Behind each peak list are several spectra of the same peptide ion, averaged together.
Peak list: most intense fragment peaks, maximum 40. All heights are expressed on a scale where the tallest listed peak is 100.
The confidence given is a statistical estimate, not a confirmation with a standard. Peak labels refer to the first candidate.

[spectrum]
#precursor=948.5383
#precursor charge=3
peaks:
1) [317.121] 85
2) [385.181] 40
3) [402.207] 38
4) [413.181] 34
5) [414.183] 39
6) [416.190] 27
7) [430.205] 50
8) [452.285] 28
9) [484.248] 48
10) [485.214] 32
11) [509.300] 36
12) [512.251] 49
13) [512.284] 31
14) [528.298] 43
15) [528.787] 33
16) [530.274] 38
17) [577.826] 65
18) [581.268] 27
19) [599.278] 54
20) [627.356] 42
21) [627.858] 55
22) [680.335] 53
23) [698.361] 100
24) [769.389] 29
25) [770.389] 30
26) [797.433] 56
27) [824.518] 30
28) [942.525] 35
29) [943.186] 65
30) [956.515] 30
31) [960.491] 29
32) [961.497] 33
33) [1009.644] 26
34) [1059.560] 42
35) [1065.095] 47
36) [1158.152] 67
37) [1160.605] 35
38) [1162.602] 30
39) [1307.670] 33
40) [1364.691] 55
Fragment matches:
512.284: y4
698.361: y5 +W
797.433: y6 +V
960.491: y7 +Y
1059.560: y8 +V
530.274: y8^2
1160.605: y9 +T
1307.670: y10 +F
1364.691: y11 +G
1065.095: y19^2
1158.152: y21^2 +SV
317.121: b3 +QGM
430.205: b4 +L
956.515: b10
413.181: b4-NH3
512.251: b5-NH3
599.278: b6-NH3
769.389: b8-NH3
402.207: a4
942.525: precursor-H2O^3
961.497: y7 isotope
Peptide: QGMLVSVAVAVVVLLGFTVYVWHSLR (prob. 99%)
Mods: none
Chemical formula: C135H215N33O32S
Monoisotopic mass: 2842.5932 Da
Backbone bonds with an ion: 13 of 25
Stretches of unproven order: Q1-M3, S6-V7, A8-A10, V11-L15, H23-R26

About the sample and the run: The origin of the sample is Zea mays. Fragment ions were generated by CID.